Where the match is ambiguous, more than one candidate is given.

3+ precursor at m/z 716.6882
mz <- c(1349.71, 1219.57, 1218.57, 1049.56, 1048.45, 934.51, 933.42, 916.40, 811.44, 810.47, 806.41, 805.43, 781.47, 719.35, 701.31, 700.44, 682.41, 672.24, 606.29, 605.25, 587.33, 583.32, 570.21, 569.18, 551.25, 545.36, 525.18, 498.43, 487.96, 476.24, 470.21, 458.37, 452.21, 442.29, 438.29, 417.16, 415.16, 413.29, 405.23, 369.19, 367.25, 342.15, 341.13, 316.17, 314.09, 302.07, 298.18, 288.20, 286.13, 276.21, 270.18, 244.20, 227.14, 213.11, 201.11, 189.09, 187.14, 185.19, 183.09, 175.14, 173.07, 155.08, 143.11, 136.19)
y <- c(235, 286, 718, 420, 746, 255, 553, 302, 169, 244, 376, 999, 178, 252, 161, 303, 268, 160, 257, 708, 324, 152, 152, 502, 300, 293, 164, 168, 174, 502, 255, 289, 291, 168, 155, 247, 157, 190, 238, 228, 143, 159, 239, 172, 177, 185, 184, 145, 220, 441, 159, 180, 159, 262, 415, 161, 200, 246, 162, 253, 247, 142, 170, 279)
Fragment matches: 805.43 y7, 1048.45 y9, 1218.57 y11, 605.25 y5, 933.42 y8, 476.24 y4, 569.18 b6-H2O, 276.21 y2, 1049.56 y9 isotope, 201.11 b2, 806.41 y7 isotope, 587.33 b6, 700.44 b7, 551.25 b11^2, 1219.57 y11 isotope, 682.41 b7-H2O, 606.29 y5 isotope, 470.21 b5-H2O, 934.51 y8 isotope, 175.14 y1, 173.07 a2, 405.23 y3, 1349.71 y12, 369.19 b4-H2O, 298.18 b3-H2O, 781.47 y14^2 or b8-H2O, 316.17 b3, 183.09 b2-H2O, 672.24 b13^2, 570.21 b6-H2O isotope, 288.20 a3
First choice: EADATVLVMGLDQSIEAETR
Assignment confidence: 99%
Next best: nothing close
Elemental formula: C89H150N24O35S
Error: +0.5 ppm
Backbone bonds with an ion: 14 of 19
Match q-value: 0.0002
Precursor neutral mass: 2147.043 Da

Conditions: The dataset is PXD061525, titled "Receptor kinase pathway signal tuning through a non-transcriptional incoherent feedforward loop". This sample is of Arabidopsis thaliana origin. Recorded for this sample: treatment: mock; material: seedlings; time: 2 h treatment; extract: anti-GFP immunoprecipitate, MAKR5 gel band 60-100 kDa. The digest was prepared with trypsin. Spectrometer: Orbitrap Fusion. Expect fragment mass errors of up to 0.5 m/z.